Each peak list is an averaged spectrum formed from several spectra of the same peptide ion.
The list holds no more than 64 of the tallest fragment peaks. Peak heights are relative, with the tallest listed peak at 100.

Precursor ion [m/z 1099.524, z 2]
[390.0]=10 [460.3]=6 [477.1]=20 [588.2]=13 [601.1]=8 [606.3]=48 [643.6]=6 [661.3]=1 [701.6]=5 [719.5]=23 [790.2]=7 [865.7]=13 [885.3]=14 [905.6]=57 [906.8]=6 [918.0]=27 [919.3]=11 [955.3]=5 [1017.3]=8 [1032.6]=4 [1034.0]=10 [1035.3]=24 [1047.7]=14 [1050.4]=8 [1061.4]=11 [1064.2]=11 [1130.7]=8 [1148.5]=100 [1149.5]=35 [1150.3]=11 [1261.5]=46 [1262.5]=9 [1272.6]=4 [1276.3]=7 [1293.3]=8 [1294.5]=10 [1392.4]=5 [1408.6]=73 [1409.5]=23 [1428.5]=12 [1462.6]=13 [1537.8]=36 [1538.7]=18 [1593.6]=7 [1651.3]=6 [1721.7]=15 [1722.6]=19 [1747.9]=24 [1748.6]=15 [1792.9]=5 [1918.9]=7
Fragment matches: 390.0 -> y3 +QSR | 477.1 -> y4 +S | 606.3 -> y5 +E | 719.5 -> y6 +I | 905.6 -> y7 +W | 1148.5 -> y9 +NE | 1261.5 -> y10 +I | 1408.6 -> y11 +F | 1537.8 -> y12 +E | 1747.9 -> y14 +PI | 918.0 -> y15 2+ +S | 661.3 -> b6 | 790.2 -> b7 +E | 1050.4 -> b9 +FI | 1721.7 -> b14 | 460.3 -> y4-NH3 | 588.2 -> y5-H2O | 1130.7 -> y9-H2O | 865.7 -> y14-H2O 2+ | 919.3 -> b8-H2O | 1032.6 -> b9-H2O | 1462.6 -> b12-NH3 | 1918.9 -> b16-H2O | 1149.5 -> y9 M+1 | 1262.5 -> y10 M+1 | 1409.5 -> y11 M+1 | 1538.7 -> y12 M+1 | 1722.6 -> b14 M+1
Ranked matches:
  FSESPIEFINEWIESQSR, probability 99%
Calculated mass: 2197.0328 Da
Share of listed intensity explained: 76%
Bond coverage: 11 of 17
Taxon: Schizosaccharomyces pombe

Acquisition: Taxonomy: Schizosaccharomyces pombe. MS/MS fragmentation: CID. Fragment tolerance: 0.5 m/z.